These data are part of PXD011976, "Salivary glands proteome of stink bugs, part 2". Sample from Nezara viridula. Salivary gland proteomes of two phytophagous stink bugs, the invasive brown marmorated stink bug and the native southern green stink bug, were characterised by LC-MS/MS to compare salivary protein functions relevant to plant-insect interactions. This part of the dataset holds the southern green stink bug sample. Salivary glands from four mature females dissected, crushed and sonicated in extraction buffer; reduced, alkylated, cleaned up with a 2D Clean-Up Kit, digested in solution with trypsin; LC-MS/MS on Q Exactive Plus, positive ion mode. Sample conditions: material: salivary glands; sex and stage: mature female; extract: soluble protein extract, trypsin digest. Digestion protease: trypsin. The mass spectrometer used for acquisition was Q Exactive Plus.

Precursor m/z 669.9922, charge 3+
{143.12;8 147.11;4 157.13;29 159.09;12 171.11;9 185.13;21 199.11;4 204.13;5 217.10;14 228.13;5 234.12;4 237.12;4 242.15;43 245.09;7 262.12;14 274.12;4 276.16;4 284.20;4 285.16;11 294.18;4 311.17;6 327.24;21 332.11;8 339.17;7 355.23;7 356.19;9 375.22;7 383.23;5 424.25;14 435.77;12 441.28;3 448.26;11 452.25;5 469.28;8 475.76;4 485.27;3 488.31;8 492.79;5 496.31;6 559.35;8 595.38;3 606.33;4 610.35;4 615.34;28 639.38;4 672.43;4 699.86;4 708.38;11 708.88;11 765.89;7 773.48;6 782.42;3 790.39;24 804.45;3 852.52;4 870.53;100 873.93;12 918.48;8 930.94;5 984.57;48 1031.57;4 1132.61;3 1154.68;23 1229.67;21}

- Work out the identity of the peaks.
  147.11 [y1], 159.09 [imm(W)], 204.13 [y2], 234.12 [a2], 245.09 [b2-NH3], 262.12 [b2], 332.11 [internal-SED], 448.26 [y4], 606.33 [y11-H2O++], 615.34 [y11++], 699.86 [y12-NH3++], 708.38 [y12++], 708.88 [y12++ isotope], 765.89 [y13++], 790.39 [y7], 873.93 [y15++], 918.48 [y8], 930.94 [y16++], 1031.57 [y9], 1132.61 [y10], 1229.67 [y11]

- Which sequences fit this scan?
  1) FNSEDWPTIKPNMPFGK 99%
Likely interfering peptide: ALGLNPTLALVEK, charge 2, m/z 669.90; its peaks: 185.13 [b2], 242.15 [b3], 276.16 [y2], 355.23 [b4], 375.22 [y3], 469.28 [b5], 488.31 [y4], 559.35 [y5], 672.43 [y6], 773.48 [y7], 870.53 [y8], 984.57 [y9], 1154.68 [y11]